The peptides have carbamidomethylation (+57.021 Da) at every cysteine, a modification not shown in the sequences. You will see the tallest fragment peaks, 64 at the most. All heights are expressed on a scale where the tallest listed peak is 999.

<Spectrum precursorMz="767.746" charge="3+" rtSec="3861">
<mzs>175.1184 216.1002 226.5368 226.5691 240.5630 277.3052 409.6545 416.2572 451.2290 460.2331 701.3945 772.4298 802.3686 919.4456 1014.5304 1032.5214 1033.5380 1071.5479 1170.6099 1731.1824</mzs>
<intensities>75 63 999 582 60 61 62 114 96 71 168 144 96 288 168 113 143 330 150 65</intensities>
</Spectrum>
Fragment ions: y1 175.1184, y4 416.2572, y7 701.3945, y8 772.4298, y11 1014.5304, y12 1071.5479, y13 1170.6099, b9 919.4456, b9++ 460.2331, b10 1032.5214, b8-H2O 802.3686, b9-H2O++ 451.2290
Match: SFSKGDPTVLVVGGGQAGLDVAAR
Assignment confidence: 90%
Runners-up: none in contention
Calculated monoisotopic mass: 2300.2125 Da
Explained intensity: 47%
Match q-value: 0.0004
Precursor neutral mass: 2300.216 Da
Order not shown by the fragments: S1-V9, G14-Q16, G18-D20, V21-A23

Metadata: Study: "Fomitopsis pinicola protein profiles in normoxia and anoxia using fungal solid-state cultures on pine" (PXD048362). Sample organism: Fomitopsis pinicola. Peptides were generated by digestion with trypsin. Mass spectrometer used: Orbitrap Exploris 480.